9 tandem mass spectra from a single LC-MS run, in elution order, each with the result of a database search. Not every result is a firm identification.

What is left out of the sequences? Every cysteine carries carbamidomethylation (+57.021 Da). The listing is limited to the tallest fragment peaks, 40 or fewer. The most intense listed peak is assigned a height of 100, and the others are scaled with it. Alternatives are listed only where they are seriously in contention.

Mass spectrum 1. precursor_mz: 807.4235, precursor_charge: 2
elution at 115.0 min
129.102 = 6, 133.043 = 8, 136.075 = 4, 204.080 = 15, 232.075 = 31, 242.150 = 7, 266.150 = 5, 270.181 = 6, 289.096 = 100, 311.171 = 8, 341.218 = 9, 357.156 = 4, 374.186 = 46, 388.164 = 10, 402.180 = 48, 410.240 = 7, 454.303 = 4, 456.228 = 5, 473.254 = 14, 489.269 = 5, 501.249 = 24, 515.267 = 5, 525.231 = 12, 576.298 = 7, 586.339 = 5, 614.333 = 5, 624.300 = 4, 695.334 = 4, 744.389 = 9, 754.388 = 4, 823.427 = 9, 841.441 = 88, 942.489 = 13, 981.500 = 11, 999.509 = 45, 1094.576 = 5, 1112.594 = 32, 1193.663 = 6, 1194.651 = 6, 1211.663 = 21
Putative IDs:
* CAGIVLGTPPASGDVAK as its M+1 isotope - 99%
Molecular formula: C69H117N19O23S | Observed mass: 1612.832 Da (M+1 peak) | Order not shown by the fragments: C1-A2, P10-A11, G13-K17
Peaks accounted for: y5+ (489.269), y6+ (576.298), y8+ (744.389), y9+ (841.441), y10+ (942.489), y11+ (999.509), y12+ (1112.594), y13+ (1211.663), b2+ (232.075), b3+ (289.096), b4+ (402.180), b5+ (501.249), b6+ (614.333), y1-H2O+ (129.102), y9-H2O+ (823.427), y11-H2O+ (981.500), y12-H2O+ (1094.576), y13-H2O+ (1193.663), b8-H2O+ (754.388), a1+ (133.043), a2+ (204.080), a4+ (374.186), a5+ (473.254), a6+ (586.339), internal-AGI (242.150), internal-PPA (266.150), internal-GIV (270.181), internal-AGIV (341.218), internal-PPASGD (525.231)

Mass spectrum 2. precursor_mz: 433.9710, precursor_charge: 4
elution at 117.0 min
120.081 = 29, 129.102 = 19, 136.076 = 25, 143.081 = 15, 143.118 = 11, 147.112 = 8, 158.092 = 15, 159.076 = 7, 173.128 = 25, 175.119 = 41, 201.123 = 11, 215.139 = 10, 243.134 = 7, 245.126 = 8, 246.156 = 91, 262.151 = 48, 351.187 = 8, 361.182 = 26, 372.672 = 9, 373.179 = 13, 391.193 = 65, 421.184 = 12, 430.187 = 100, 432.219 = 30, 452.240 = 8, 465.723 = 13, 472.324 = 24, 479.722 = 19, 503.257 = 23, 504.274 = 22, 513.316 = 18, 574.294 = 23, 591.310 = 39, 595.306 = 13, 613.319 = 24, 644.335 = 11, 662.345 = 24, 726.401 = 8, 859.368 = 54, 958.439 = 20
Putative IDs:
* RGHTYEDVLASIESR - 99%
Molecular formula: C73H117N23O26 | Observed mass: 1731.855 Da | Order not shown by the fragments: R1-H3, Y5-E6
Peaks accounted for: y1+ (175.119), y2+ (262.151), y3+ (391.193), y4+ (504.274), y5+ (591.310), y6+ (662.345), b3+ (351.187), b4+ (452.240), b6++ (372.672), b7+ (859.368), b7++ (430.187), b8+ (958.439), b8++ (479.722), y1-NH3+ (158.092), y2-NH3+ (245.126), y3-H2O+ (373.179), y6-H2O+ (644.335), b7-H2O++ (421.184), internal-AS (159.076), internal-SI-CO (173.128), internal-SI (201.123), internal-IE-CO (215.139), internal-IE (243.134), Y immonium (136.076)

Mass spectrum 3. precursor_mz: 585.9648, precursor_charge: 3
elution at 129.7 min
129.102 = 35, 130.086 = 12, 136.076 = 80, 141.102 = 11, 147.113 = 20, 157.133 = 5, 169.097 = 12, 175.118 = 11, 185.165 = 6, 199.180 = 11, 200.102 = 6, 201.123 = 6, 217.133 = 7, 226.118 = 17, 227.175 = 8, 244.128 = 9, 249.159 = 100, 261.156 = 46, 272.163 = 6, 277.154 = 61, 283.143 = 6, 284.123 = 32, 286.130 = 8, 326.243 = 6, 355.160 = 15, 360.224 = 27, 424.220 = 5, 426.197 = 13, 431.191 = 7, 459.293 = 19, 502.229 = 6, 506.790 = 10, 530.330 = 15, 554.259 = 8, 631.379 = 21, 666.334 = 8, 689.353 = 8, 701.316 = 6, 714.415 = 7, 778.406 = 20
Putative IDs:
* LYFPADASQMTAVVNK as its M+1 isotope - 99%
Molecular formula: C79H123N19O24S | Observed mass: 1754.873 Da (M+1 peak) | Order not shown by the fragments: L1-Y2, P4-M10
Peaks accounted for: y1+ (147.113), y2+ (261.156), y3+ (360.224), y4+ (459.293), y5+ (530.330), y6+ (631.379), y13++ (666.334), b2+ (277.154), b3+ (424.220), y1-H2O+ (129.102), y1-NH3+ (130.086), y2-NH3+ (244.128), a2+ (249.159), internal-PA-CO (141.102), internal-PA (169.097), internal-TAV (272.163), internal-PAD (284.123), internal-PADA (355.160), internal-FPAD (431.191), Y immonium (136.076)

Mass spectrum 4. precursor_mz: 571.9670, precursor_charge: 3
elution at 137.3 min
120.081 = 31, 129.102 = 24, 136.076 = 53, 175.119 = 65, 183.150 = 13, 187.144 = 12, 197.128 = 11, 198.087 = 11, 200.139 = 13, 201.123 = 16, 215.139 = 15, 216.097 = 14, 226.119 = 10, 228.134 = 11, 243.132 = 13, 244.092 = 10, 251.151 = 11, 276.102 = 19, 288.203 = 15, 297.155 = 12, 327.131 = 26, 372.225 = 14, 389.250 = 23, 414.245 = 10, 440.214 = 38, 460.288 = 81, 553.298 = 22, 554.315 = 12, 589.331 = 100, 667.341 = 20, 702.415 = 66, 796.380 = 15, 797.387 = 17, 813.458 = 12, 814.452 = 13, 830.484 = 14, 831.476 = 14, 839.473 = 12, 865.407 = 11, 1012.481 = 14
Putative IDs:
* LPNDINESQLEATLR as its M+1 isotope - 99%
Molecular formula: C72H121N21O27 | Observed mass: 1712.879 Da (M+1 peak) | Order not shown by the fragments: L1-D4, S8-Q9
Peaks accounted for: y1+ (175.119), y2+ (288.203), y3+ (389.250), y4+ (460.288), y5+ (589.331), y6+ (702.415), b4+ (440.214), b5+ (553.298), b6+ (667.341), b7+ (796.380), y3-NH3+ (372.225), b8-H2O+ (865.407), a2+ (183.150), internal-TL-CO (187.144), internal-TL-H2O (197.128), internal-SQ-H2O (198.087), internal-IN-CO (200.139), internal-TL (215.139), internal-SQ (216.097), internal-IN (228.134), internal-LE (243.132), internal-NE (244.092), internal-PND (327.131), b7+ isotope (797.387)

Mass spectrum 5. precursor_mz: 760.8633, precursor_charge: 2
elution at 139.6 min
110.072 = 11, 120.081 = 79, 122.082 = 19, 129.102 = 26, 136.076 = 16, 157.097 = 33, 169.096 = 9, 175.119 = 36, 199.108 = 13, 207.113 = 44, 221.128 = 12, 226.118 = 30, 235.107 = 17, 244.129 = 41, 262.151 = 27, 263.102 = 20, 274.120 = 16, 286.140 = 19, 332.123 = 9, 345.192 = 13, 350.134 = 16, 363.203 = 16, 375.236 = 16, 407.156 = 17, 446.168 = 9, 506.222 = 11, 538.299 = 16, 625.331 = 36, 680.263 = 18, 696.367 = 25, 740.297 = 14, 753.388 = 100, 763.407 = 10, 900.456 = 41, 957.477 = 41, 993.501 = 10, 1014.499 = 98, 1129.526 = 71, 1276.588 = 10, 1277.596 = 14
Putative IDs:
* VGSFDGGFGASYLSR as its M+1 isotope - 99%
Molecular formula: C68H98N18O22 | Observed mass: 1519.712 Da (M+1 peak) | Order not shown by the fragments: V1-G2
Peaks accounted for: y1+ (175.119), y2+ (262.151), y3+ (375.236), y4+ (538.299), y5+ (625.331), y6+ (696.367), y7+ (753.388), y8+ (900.456), y9+ (957.477), y10+ (1014.499), y11+ (1129.526), y12+ (1276.588), b2+ (157.097), b3+ (244.129), b5+ (506.222), b3-H2O+ (226.118), a2+ (129.102), internal-SF-CO (207.113), internal-SF (235.107), internal-FD (263.102), internal-SFD-H2O (332.123), internal-SFD (350.134), internal-GSFD (407.156), F immonium (120.081), Y immonium (136.076), y12+ isotope (1277.596)

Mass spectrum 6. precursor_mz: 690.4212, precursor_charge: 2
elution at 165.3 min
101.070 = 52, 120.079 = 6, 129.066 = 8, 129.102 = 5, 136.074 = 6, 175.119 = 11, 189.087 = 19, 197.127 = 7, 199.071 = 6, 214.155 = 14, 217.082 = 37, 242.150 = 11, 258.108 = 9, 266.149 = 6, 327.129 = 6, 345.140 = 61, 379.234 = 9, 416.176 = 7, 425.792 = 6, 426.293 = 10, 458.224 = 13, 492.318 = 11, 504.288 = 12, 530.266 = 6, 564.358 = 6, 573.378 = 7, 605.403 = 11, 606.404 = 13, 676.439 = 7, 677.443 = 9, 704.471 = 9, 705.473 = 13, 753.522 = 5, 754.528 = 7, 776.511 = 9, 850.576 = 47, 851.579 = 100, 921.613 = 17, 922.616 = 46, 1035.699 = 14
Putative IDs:
* SEQIAPPALLLVK as its M+1 isotope - 90%
Molecular formula: C64H111N15O18 | Observed mass: 1378.828 Da (M+1 peak) | Order not shown by the fragments: S1-E2, P7-K13
Peaks accounted for: y7+ (753.522), y8+ (850.576), y8++ (425.792), y9+ (921.613), b2+ (217.082), b3+ (345.140), b4+ (458.224), y1-H2O+ (129.102), b2-H2O+ (199.071), b3-H2O+ (327.129), a2+ (189.087), internal-APP (266.149), internal-IAPP (379.234), internal-PPALL (492.318), internal-PPALLL (605.403), Q immonium (101.070), y8++ isotope (426.293), internal-PPALLL isotope (606.404), y7+ isotope (754.528), y8+ isotope (851.579), y9+ isotope (922.616)

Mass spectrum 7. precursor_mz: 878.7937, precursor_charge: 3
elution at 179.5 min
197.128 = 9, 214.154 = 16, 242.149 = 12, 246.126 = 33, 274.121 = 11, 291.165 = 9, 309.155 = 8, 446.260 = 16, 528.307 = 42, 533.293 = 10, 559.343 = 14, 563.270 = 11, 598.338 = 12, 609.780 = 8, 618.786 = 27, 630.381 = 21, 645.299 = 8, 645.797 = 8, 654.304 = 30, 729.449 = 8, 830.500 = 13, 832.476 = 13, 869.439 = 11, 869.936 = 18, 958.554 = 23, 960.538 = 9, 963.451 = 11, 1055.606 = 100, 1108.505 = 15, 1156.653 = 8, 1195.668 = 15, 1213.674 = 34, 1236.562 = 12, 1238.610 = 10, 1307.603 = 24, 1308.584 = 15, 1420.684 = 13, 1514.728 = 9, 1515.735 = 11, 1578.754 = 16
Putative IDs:
* CLN[Deamidated]GLRETYQALGTPGSSVAVAIQK - 70%
Observed mass: 2633.359 Da
Peaks accounted for: b2+ (274.121), b9+ (1108.505), b10+ (1236.562), b10++ (618.786), b11+ (1307.603), b11++ (654.304), b12+ (1420.684), b14+ (1578.754), b10-H2O++ (609.780), b11-H2O++ (645.299), b11-NH3++ (645.797), a2+ (246.126), internal-ALG (242.149)

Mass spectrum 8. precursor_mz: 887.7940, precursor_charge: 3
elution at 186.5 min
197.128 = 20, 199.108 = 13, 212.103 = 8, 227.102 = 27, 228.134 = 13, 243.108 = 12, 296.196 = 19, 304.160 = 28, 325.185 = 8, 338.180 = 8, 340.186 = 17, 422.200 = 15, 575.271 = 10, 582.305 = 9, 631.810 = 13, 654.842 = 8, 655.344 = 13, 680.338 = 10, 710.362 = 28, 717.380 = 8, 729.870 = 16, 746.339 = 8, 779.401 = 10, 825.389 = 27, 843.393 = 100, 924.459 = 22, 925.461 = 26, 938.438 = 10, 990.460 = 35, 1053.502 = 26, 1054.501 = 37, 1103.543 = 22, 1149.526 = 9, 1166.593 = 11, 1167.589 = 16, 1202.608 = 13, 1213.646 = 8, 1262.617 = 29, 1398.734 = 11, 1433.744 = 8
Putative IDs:
* TPETHPQFPNLPVVLFPGNVGDER as its M+1 isotope - 99%
Molecular formula: C121H182N32O36 | Observed mass: 2660.360 Da (M+1 peak) | Order not shown by the fragments: T1-P2, E3-F8, P9-N10, G18-N19, V20-D22, E23-R24
Peaks accounted for: y2+ (304.160), y5+ (575.271), y7+ (746.339), y8+ (843.393), y8++ (422.200), y9+ (990.460), y10+ (1103.543), y11+ (1202.608), y13+ (1398.734), b2+ (199.108), b8+ (938.438), b10+ (1149.526), b11+ (1262.617), b11++ (631.810), b12++ (680.338), b13++ (729.870), b14++ (779.401), y8-H2O+ (825.389), internal-PV (197.128), internal-PN (212.103), internal-PE (227.102), internal-NL (228.134), internal-PVV (296.196), internal-PNL (325.185)

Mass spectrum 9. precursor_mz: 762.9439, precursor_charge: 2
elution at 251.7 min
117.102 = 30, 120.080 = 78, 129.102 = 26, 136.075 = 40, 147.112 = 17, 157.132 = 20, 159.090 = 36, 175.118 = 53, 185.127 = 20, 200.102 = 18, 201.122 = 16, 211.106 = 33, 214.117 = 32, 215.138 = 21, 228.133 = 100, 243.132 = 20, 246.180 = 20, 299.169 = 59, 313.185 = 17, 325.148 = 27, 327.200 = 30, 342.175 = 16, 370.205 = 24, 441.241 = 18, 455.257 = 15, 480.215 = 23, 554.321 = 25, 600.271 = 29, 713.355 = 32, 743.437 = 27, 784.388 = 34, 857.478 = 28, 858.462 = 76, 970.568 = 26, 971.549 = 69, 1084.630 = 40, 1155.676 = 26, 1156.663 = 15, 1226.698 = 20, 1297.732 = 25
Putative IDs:
* VQAAALIN[Deamidated]GQAAAVVK - 98%
Molecular formula: C67H117N19O21 | Observed mass: 1523.873 Da | Order not shown by the fragments: V1-Q2, G9-V14
Peaks accounted for: y1+ (147.112), y2+ (246.180), y8+ (743.437), y9+ (858.462), y10+ (971.549), y11+ (1084.630), y12+ (1155.676), y13+ (1226.698), y14+ (1297.732), b2+ (228.133), b3+ (299.169), b4+ (370.205), b5+ (441.241), b6+ (554.321), y1-H2O+ (129.102), b2-NH3+ (211.106), internal-AL-CO (157.132), internal-AL (185.127), internal-QA (200.102), internal-AAA (214.117), internal-AAAV (313.185), internal-AAAL (327.200), internal-QAAA (342.175)

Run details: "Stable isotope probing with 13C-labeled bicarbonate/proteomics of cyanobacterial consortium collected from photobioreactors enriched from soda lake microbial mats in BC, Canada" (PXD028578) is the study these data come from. Conditions of this sample: organism: cyanobacterial consortium (Candidatus Phormidium alkaliphilum with heterotrophic bacteria); material: cell pellet; treatment: 13C-bicarbonate (2% 13C); setting: stirred photobioreactor, 16:8 h light:dark. Digest: trypsin. The measurements used Q Exactive as the mass spectrometer and HCD for fragmentation.